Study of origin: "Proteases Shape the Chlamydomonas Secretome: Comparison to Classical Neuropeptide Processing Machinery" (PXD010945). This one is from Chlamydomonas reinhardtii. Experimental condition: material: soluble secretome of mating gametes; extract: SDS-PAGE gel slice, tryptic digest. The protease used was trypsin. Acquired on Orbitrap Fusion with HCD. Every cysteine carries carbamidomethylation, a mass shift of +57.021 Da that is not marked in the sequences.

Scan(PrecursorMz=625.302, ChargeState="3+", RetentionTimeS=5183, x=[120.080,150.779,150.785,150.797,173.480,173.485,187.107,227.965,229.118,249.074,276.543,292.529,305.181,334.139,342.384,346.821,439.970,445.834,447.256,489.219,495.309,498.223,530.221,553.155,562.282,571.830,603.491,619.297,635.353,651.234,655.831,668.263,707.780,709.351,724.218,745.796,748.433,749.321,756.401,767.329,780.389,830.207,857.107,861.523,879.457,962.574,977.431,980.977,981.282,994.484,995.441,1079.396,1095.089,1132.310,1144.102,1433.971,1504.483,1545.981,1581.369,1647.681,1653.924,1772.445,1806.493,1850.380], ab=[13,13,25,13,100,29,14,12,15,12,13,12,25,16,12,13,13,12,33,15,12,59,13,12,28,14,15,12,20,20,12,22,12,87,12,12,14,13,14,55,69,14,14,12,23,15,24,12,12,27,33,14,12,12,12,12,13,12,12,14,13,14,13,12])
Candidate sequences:
1. QGHTDEVLDVAFDAAGTK (confidence 0.99)
Elemental formula: C80H124N22O30
Monoisotopic mass: 1872.8854 Da
Explained intensity: 46%
Bond coverage: 9 of 17
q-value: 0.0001
Residues the ladder does not order: Q1-E6, G16-K18
What each peak is: 120.080 F immonium | 229.118 int. EV | 305.181 y3 | 334.139 int. AFD | 447.256 y5 | 489.219 b9-18^2+ | 498.223 b9^2+ | 562.282 y6 | 619.297 precursor-18^3+ | 651.234 b6-17 | 668.263 b6 | 709.351 y7 | 749.321 b7-18 | 767.329 b7 | 780.389 y8 | 879.457 y9 | 977.431 b9-18 | 994.484 y10 | 995.441 b9